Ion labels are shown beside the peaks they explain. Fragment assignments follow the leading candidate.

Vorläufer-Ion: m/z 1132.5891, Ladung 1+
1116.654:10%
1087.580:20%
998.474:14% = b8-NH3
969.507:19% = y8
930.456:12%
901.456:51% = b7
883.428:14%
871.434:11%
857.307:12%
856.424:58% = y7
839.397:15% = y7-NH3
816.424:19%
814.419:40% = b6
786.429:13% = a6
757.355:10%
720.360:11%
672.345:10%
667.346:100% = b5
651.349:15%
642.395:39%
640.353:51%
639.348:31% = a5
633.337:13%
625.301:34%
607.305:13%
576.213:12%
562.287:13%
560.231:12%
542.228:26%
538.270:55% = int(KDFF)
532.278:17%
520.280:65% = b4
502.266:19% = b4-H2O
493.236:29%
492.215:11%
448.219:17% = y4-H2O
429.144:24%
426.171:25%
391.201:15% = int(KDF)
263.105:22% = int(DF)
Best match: YLKDFFSNV (prob. 0.99)
Modifications: none | Chemical formula: C55H77N11O15 | Theoretical neutral mass: 1131.5601 Da | Precursor mass error: +19.2 ppm | Observed mass: 1131.582 Da | Residues whose order the peaks leave open: K3-D4, N8-V9

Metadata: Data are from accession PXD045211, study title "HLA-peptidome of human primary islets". This one is from Homo sapiens. Experimental condition: material: pancreatic islets; clinical group: non-diabetic donor; treatment: none (untreated); extract: HLA class I-bound peptides (W6/32 immunoprecipitation). Take into account that no protease digestion was applied to these peptides. Acquired on timsTOF SCP.